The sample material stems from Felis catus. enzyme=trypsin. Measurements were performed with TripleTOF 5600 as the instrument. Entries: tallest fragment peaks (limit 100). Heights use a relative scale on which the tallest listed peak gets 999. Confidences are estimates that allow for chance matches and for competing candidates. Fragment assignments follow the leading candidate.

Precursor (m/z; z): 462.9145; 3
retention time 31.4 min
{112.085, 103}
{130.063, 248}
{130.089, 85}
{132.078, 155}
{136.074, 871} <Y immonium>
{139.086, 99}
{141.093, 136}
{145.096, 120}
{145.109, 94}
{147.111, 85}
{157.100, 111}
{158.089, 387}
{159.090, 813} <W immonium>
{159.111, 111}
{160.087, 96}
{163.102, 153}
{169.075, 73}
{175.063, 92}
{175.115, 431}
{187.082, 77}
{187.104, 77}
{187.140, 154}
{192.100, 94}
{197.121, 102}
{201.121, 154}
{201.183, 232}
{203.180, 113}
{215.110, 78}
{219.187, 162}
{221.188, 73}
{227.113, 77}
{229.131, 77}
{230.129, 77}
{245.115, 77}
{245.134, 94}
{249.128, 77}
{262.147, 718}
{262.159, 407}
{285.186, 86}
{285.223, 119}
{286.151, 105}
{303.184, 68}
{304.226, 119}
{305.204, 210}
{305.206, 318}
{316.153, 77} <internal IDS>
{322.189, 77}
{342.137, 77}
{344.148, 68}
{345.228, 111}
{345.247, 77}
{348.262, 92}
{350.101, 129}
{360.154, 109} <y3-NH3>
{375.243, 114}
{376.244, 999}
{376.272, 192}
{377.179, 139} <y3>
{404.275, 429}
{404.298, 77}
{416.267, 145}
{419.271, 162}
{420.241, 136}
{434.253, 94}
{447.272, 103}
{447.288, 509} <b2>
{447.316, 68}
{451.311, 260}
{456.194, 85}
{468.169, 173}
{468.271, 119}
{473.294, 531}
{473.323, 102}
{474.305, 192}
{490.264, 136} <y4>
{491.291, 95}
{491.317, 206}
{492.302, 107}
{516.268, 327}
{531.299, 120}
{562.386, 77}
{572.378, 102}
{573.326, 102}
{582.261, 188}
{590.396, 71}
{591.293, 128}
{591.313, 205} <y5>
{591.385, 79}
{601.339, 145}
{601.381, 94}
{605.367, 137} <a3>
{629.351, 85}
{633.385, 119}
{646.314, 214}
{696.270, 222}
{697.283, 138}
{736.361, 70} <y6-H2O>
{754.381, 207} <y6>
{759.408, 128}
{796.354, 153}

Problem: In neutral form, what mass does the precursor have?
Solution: The expression (m/z − 1.00728) × 3 evaluates to 1385.722 Da.

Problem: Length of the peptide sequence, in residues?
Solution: Peptide length = 9 residues.

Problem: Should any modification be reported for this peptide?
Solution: Yes. The peptide carries the following: an iTRAQ 8-plex tag on the N-terminus.

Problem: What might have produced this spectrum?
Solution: [iTRAQ8plex]-AAWYTIDSR [confident]

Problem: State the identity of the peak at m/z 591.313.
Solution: Ion: y5. m/z: 591.313. Corresponds to the last 5 residues (TIDSR), charge 1+.

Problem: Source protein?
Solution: Titin (TTN, A0ABI8A553), residues 32416 to 32424.

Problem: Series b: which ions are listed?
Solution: b2.